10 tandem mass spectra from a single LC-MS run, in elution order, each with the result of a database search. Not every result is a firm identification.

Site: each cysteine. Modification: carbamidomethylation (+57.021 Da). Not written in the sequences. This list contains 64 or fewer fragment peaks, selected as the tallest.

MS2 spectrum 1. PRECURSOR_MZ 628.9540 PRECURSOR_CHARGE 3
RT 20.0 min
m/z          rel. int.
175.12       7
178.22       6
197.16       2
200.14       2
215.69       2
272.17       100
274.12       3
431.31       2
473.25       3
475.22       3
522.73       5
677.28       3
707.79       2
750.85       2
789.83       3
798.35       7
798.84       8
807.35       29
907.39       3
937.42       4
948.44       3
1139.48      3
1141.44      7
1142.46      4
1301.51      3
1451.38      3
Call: KALCPDHDSDSSGKDPR, probability 90%
Precursor error: -1.6 ppm
Matched intensity: 77%
Taxon: Homo sapiens
Order not fixed by the main ion series: K1-A2, L3-C4, P5-D8, S9-D10, S11-D15
Peak identities:
* 175.12 = y1+
* 272.17 = y2+
* 948.44 = y9+
* 200.14 = b2+
* 473.25 = b4+
* 937.42 = b8+
* 1139.48 = b10+
* 807.35 = b15++
* 798.35 = b15-H2O++
* 274.12 = internal LC
* 798.84 = b15-H2O++ isotope

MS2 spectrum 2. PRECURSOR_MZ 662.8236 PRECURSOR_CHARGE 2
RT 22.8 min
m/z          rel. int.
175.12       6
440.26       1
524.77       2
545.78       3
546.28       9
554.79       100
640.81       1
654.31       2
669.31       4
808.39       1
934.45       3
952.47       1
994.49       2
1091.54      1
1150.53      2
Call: TDPSVRPMHER, probability 90%
Precursor error: -2.1 ppm
Matched intensity: 95%
Taxon: Homo sapiens
Order not fixed by the main ion series: T1-D2, P3-R6, P7-E10
Peak identities:
* 175.12 = y1+
* 669.31 = y5+
* 554.79 = y9++
* 1150.53 = b10+
* 808.39 = y6-NH3+
* 994.49 = y8-NH3+
* 1091.54 = y9-NH3+
* 545.78 = y9-H2O++
* 546.28 = y9-NH3++
* 654.31 = precursor-NH3++
* 440.26 = internal PSVR

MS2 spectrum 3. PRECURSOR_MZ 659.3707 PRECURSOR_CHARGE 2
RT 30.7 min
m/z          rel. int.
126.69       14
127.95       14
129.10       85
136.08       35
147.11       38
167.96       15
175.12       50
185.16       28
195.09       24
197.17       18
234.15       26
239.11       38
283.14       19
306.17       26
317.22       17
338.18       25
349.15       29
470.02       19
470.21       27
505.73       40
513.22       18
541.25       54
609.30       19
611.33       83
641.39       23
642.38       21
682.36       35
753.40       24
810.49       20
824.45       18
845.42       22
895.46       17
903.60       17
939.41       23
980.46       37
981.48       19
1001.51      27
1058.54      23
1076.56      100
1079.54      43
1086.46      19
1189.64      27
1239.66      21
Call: KITLQNTSDGIK, probability 90%
Precursor error: -2.4 ppm
Matched intensity: 25%
Taxon: Homo sapiens
Order not fixed by the main ion series: T3-D9
Peak identities:
* 147.11 = y1+
* 317.22 = y3+
* 1076.56 = y10+
* 1189.64 = y11+
* 1001.51 = b9+
* 1058.54 = b10+
* 129.10 = y1-H2O+

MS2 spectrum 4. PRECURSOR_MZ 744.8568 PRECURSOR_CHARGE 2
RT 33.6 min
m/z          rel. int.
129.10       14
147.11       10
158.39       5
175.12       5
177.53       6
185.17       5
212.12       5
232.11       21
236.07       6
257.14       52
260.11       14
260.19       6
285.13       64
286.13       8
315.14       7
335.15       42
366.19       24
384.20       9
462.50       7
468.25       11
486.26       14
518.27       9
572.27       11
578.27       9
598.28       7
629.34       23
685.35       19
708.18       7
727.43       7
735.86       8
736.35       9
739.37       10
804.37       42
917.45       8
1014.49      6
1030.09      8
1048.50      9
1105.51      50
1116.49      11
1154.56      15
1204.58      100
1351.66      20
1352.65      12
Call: HFVGMLPEKDCR, probability 99%
Precursor error: -1.5 ppm
Matched intensity: 68%
Taxon: Homo sapiens
Order not fixed by the main ion series: P7-E8, K9-D10
Peak identities:
* 175.12 = y1+
* 335.15 = y2+
* 578.27 = y4+
* 804.37 = y6+
* 917.45 = y7+
* 1048.50 = y8+
* 1105.51 = y9+
* 1204.58 = y10+
* 1351.66 = y11+
* 285.13 = b2+
* 384.20 = b3+
* 572.27 = b5+
* 685.35 = b6+
* 1154.56 = b10+
* 366.19 = b3-H2O+
* 257.14 = a2+
* 735.86 = precursor-H2O++
* 736.35 = precursor-NH3++

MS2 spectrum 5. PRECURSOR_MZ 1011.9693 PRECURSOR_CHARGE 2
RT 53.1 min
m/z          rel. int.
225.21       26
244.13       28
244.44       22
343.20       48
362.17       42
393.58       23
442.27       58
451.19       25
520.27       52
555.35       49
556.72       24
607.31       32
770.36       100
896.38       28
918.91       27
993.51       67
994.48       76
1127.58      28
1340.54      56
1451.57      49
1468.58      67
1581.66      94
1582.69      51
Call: KDVVIQDDDVECTMVEK, probability 90%
Precursor error: -2.2 ppm
Matched intensity: 47%
Order not fixed by the main ion series: K1-D2, D7-V10, E11-C12, T13-K17
Peak identities:
* 607.31 = y5+
* 896.38 = y7+
* 1340.54 = y11+
* 1468.58 = y12+
* 1581.66 = y13+
* 244.13 = b2+
* 343.20 = b3+
* 442.27 = b4+
* 555.35 = b5+
* 1451.57 = y12-NH3+

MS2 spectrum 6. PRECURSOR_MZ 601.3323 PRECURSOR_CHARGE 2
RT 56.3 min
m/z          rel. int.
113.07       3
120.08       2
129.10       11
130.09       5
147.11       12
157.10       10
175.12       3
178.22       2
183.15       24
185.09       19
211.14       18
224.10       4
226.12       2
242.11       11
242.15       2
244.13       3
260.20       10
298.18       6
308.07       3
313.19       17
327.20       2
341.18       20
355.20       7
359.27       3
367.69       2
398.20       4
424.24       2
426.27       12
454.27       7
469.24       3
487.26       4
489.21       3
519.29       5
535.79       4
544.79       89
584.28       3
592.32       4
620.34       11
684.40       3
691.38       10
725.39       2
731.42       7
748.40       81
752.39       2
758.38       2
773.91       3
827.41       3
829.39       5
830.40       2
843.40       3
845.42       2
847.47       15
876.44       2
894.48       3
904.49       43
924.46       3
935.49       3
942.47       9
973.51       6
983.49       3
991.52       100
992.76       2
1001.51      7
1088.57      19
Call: LPSGVGATCVLK, probability 99%
Precursor error: -3.0 ppm
Matched intensity: 87%
Taxon: Homo sapiens
Order not fixed by the main ion series: none
Peak identities:
* 147.11 = y1+
* 260.20 = y2+
* 359.27 = y3+
* 519.29 = y4+
* 620.34 = y5+
* 691.38 = y6+
* 748.40 = y7+
* 847.47 = y8+
* 424.24 = y8++
* 904.49 = y9+
* 991.52 = y10+
* 1088.57 = y11+
* 544.79 = y11++
* 211.14 = b2+
* 298.18 = b3+
* 355.20 = b4+
* 454.27 = b5+
* 843.40 = b9+
* 942.47 = b10+
* 129.10 = y1-H2O+
* 130.09 = y1-NH3+
* 973.51 = y10-H2O+
* 487.26 = y10-H2O++
* 535.79 = y11-H2O++
* 924.46 = b10-H2O+
* 183.15 = a2+
* 327.20 = a4+
* 426.27 = a5+
* 592.32 = precursor-H2O++
* 157.10 = internal GV
* 185.09 = internal PS
* 224.10 = internal PSG-H2O
* 226.12 = internal SGV-H2O
* 242.11 = internal PSG
* 244.13 = internal SGV
* 341.18 = internal PSGV
* 398.20 = internal PSGVG
* 469.24 = internal PSGVGA

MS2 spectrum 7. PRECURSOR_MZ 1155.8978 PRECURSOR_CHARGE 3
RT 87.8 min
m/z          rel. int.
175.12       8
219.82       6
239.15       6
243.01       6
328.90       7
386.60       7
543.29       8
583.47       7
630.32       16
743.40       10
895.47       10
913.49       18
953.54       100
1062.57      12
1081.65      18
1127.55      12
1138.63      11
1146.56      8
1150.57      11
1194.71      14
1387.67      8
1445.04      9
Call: ISENYSDKSDIENADESSSSILKPLISPAAER, probability 60%; something else, probability 40%
Peak identities:
* 175.12 = y1+
* 543.29 = y5+
* 630.32 = y6+
* 743.40 = y7+
* 953.54 = y9+
* 1081.65 = y10+
* 1194.71 = y11+

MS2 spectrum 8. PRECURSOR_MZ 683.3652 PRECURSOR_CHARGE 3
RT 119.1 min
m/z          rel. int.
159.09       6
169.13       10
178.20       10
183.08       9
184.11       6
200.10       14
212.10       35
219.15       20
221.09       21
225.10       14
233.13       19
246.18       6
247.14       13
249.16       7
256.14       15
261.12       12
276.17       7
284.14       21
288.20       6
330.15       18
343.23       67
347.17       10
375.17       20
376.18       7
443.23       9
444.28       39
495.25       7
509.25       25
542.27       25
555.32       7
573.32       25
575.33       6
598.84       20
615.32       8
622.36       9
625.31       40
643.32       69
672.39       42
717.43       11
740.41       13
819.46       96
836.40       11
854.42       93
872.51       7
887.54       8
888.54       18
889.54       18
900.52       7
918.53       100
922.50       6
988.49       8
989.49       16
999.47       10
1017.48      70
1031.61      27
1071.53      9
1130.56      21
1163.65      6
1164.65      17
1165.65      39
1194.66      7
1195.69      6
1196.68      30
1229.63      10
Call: unidentified

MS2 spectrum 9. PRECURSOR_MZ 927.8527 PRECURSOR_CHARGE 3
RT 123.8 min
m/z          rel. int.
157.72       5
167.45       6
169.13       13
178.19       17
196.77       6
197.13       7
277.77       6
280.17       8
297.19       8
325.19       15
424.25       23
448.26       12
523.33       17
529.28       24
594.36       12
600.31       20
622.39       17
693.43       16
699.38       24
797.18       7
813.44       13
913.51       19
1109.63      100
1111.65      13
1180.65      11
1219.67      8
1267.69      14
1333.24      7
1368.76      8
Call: unidentified

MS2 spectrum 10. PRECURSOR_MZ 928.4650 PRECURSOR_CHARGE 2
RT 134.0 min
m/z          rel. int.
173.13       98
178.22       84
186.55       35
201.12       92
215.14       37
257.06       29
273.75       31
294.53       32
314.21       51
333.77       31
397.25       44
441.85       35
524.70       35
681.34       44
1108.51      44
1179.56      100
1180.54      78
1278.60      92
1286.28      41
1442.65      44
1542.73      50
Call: SIITYVATYYHYFSK, probability 90%
Precursor error: -2.0 ppm
Matched intensity: 58%
Taxon: Homo sapiens
Order not fixed by the main ion series: S1-I2, T4-Y5, T8-Y10, H11-K15
Peak identities:
* 681.34 = y5+
* 1108.51 = y8+
* 1179.56 = y9+
* 1278.60 = y10+
* 1542.73 = y12+
* 201.12 = b2+
* 314.21 = b3+
* 397.25 = b4-H2O+
* 173.13 = a2+
* 215.14 = internal IT

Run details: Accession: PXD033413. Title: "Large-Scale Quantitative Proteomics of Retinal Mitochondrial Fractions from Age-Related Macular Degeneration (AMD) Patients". Sampled organism(s): Homo sapiens. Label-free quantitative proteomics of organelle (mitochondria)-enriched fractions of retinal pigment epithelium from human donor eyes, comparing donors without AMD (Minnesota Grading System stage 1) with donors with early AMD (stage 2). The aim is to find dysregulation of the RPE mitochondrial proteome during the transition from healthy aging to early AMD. Conditions of this sample: material: retinal pigment epithelium, organelle-enriched fraction; clinical group: no AMD (Minnesota Grading System stage 1). Proteins were cut into peptides with trypsin. Acquired on Orbitrap Fusion Lumos.